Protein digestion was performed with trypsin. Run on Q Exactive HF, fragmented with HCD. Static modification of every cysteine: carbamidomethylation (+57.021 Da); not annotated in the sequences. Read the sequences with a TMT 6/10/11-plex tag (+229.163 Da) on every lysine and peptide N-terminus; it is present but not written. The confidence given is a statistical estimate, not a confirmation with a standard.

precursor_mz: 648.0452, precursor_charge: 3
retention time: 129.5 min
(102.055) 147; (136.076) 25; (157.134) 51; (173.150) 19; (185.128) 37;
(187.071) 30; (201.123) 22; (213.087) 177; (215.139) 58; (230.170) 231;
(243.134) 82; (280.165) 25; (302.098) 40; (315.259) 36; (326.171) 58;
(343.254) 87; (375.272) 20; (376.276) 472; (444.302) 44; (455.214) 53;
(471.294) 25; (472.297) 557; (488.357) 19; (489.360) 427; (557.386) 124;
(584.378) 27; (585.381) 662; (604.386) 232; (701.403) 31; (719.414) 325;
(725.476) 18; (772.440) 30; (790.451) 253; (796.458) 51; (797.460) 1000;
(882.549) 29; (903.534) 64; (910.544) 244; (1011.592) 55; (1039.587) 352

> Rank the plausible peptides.
LEIPDLELADDLK
Estimated confidence: firm

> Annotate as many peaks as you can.
* 797.460 = b(5)
* 585.381 = b(3)
* 472.297 = b(2)
* 376.276 = y(1)
* 489.360 = y(2)
* 1039.587 = b(7)
* 719.414 = y(4)
* 790.451 = y(5)
* 910.544 = b(6)
* 604.386 = y(3)
* 230.170 = tag ion
* 213.087 = internal PD
* 102.055 = Imm-E
* 557.386 = a(3)
* 343.254 = b(1)
* 243.134 = internal EI
* 903.534 = y(6)
* 326.171 = internal IPD
* 215.139 = internal EI-CO
* 1011.592 = a(7)
* 455.214 = internal EIPD
* 157.134 = internal LA-CO
* 444.302 = a(2)
* 302.098 = internal ADD
* 185.128 = internal LA
* 315.259 = a(1)
* 701.403 = y(4)-H2O
* 187.071 = internal AD
* 772.440 = y(5)-H2O
* 882.549 = a(6)